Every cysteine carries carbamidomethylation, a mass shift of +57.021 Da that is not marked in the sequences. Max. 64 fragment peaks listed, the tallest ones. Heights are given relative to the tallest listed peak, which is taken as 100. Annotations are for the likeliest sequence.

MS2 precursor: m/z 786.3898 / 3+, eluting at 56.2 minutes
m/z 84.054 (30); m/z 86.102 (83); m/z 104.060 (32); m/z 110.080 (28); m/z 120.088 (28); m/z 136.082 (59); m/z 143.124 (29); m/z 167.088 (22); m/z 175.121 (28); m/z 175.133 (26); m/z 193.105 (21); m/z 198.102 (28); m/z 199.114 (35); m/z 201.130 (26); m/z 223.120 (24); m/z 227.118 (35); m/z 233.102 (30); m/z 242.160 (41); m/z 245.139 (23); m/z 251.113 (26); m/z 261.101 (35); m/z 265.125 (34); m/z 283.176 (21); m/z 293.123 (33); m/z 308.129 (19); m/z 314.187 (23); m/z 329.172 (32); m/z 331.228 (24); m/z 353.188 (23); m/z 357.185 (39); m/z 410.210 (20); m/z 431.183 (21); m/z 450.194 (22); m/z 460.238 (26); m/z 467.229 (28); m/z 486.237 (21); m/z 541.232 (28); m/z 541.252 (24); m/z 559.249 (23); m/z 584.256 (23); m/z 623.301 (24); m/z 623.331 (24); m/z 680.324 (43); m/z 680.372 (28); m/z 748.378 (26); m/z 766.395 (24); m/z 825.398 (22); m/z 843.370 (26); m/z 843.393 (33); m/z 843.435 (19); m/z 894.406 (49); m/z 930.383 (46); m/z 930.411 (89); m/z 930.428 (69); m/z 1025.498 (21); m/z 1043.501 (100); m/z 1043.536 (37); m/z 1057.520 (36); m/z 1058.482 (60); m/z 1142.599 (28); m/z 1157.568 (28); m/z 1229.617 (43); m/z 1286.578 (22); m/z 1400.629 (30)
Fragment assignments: 175.121: y(1); 460.238: y(4); 623.301: y(5); 680.324: y(6); 843.393: y(7); 930.428: y(8); 1043.501: y(9); 1142.599: y(10); 1229.617: y(11); 843.435: y(16)++; 261.101: b(2); 559.249: b(5); 314.187: y(3)-NH3; 825.398: y(7)-H2O; 1025.498: y(9)-H2O; 541.252: b(5)-H2O; 233.102: a(2)
Peptide candidates:
1) EMLQGLASGIQSVISYGYEGVR - almost certain, 99%
PTMs: none
Calculated mass: 2356.1733 Da
Mass error: -10.9 ppm
Bonds covered: 12 of 21
Taxon: Helicobacter pylori
Observed mass: 2356.148 Da

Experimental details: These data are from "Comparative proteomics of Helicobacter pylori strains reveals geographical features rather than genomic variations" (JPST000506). The sample: organism: Helicobacter pylori. Cleaved with trypsin.